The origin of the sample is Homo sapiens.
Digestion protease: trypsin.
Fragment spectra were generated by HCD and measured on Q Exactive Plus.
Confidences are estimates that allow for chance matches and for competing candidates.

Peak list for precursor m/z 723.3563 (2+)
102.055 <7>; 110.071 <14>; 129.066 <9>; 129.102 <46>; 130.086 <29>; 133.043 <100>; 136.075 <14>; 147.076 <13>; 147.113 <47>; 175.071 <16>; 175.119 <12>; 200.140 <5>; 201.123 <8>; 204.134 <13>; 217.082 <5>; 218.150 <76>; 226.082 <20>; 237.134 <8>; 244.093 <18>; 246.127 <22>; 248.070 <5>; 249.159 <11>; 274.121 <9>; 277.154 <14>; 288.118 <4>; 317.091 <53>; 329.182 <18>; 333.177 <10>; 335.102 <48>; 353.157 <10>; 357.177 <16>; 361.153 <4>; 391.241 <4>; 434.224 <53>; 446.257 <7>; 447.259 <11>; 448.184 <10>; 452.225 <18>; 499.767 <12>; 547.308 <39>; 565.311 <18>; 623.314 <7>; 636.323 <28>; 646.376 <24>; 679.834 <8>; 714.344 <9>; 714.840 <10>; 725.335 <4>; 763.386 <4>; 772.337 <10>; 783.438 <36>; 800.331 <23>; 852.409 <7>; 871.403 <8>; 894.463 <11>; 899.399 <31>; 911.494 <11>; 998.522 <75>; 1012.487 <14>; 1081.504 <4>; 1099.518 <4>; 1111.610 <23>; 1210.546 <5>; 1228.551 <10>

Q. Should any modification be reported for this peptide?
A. Yes. Modification list: carbamidomethylation on C3.

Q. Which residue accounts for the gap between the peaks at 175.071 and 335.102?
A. Between the peaks lies a gap of 160.031, matching cysteine (C) with carbamidomethylation, for which the residue mass is 160.031.

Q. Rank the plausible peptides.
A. SSC(cam)ISQHVISEAK
Assignment confidence: 99%

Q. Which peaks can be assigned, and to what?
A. 102.055 (immonium E), 110.071 (immonium H), 129.102 (y1-H2O), 130.086 (y1-NH3), 133.043 (immonium C(cam)), 147.076 (a2), 147.113 (y1), 175.071 (b2), 200.140 (y2-H2O), 201.123 (y2-NH3), 217.082 (int SE), 218.150 (y2), 237.134 (int HV), 246.127 (int C(cam)I-CO), 248.070 (int SC(cam)), 274.121 (int C(cam)I), 288.118 (int SEA), 317.091 (b3-H2O), 329.182 (y3-H2O), 335.102 (b3), 353.157 (int SQH), 361.153 (int SC(cam)I), 434.224 (y4), 448.184 (b4), 452.225 (int SQHV), 499.767 (y9(2+)), 547.308 (y5), 636.323 (y11(2+)), 646.376 (y6), 679.834 (y12(2+)), 714.344 (p-H2O(2+)), 714.840 (p-NH3(2+)), 772.337 (a7), 783.438 (y7), 800.331 (b7), 871.403 (a8), 894.463 (y8-NH3), 899.399 (b8), 911.494 (y8), 998.522 (y9), 1012.487 (b9), 1081.504 (b10-H2O), 1099.518 (b10), 1111.610 (y10), 1210.546 (b11-H2O), 1228.551 (b11)